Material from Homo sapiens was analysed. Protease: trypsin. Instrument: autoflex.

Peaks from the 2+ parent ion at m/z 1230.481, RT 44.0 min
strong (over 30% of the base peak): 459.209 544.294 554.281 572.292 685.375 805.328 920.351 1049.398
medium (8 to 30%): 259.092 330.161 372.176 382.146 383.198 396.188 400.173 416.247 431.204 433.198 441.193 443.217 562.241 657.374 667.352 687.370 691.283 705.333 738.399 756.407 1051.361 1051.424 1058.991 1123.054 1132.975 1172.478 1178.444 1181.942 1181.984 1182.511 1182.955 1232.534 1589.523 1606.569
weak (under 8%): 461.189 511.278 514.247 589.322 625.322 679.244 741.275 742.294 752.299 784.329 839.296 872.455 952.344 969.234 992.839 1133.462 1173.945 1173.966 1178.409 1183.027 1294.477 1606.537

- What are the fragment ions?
  433.198 = y3, 562.241 = y4, 691.283 = y5, 805.328 = y6, 920.351 = y7, 1049.398 = y8, 1178.444 = y9, 1589.523 = y12, 330.161 = b3, 459.209 = b4, 572.292 = b5, 685.375 = b6, 756.407 = b7, 1606.569 = y13-H3PO4, 839.296 = y14-H3PO4^2, 441.193 = b4-H2O, 554.281 = b5-H2O, 738.399 = b7-H2O, 544.294 = a5, 657.374 = a6, 259.092 = int EE, 372.176 = int IEE

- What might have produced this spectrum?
  SIEEILADS[Phospho]EDEEDNEEEER, secure, 99%

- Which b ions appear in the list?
  b3, b4, b5, b6 and b7.

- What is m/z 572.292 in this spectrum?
  m/z 572.292 is identified as b5, representing the first 5 residues (SIEEI), charge 1+.

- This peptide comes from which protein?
  RRP12-like protein (RRP12, Q5JTH9), residues 1072 to 1091.

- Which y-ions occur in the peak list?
  y3, y4, y5, y6, y7, y8, y9 and y12.